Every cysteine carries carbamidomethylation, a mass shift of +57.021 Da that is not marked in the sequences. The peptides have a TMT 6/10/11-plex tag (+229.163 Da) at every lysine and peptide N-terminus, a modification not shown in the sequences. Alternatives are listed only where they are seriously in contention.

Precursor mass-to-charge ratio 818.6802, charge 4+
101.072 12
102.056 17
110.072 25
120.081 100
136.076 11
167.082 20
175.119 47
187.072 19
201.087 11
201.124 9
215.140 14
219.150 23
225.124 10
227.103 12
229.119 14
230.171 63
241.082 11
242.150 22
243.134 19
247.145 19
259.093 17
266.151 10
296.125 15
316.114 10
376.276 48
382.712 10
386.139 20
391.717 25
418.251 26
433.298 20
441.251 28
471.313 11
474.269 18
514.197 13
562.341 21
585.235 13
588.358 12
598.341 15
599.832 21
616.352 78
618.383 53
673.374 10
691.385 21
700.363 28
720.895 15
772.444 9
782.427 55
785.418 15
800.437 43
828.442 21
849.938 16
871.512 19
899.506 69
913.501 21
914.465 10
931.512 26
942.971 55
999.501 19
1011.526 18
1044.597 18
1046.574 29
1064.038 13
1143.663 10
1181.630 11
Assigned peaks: 175.119 [y(1) +R], 474.269 [y(4) +AVE], 700.363 [y(6) +PE], 599.832 [y(11)^2+], 720.895 [y(13)^2+ +LE], 785.418 [y(14)^2+ +E], 849.938 [y(15)^2+ +E], 914.465 [y(16)^2+ +E], 942.971 [y(17)^2+ +G], 1064.038 [y(19)^2+ +EL], 418.251 [b(2) +TS], 616.352 [b(4) +PT], 800.437 [b(6) +PS], 899.506 [b(7) +V], 1046.574 [b(8) +F], 1011.526 [y(9)-NH3], 1181.630 [y(11)-NH3], 598.341 [b(4)-H2O], 782.427 [b(6)-H2O], 588.358 [a(4)], 772.444 [a(6)], 871.512 [a(7)], 187.072 [int. GE], 201.087 [int. EA], 201.124 [int. VT], 215.140 [int. EL-CO], 219.150 [int. VF-CO], 225.124 [int. EL-H2O], 227.103 [int. PE], 229.119 [int. VE], 241.082 [int. EE-H2O], 243.134 [int. EL], 247.145 [int. VF], 259.093 [int. EE], 316.114 [int. GEE], 102.056 [imm(E)], 120.081 [imm(F)], 230.171 [cleaved tag]
Best candidate: TSPTPSVFVELGEEELEAVTARPEAVER - very high
PTMs: only the fixed ones
Elemental formula: C140[13C]4H232N35[15N]O50
Calculated monoisotopic mass: 3270.6823 Da
Precursor mass error: +2.9 ppm
Intensity explained: 65%
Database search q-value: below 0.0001
Taxon: Mus musculus
Stretches of unproven order: T1-S2, P3-T4, P5-S6, E10-L11, L16-E17, A18-R22, P23-E24, A25-E27

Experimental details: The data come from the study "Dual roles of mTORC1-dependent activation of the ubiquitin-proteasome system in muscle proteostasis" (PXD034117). organism=Mus musculus. Cleaved with trypsin. The peptides were measured on Q Exactive HF.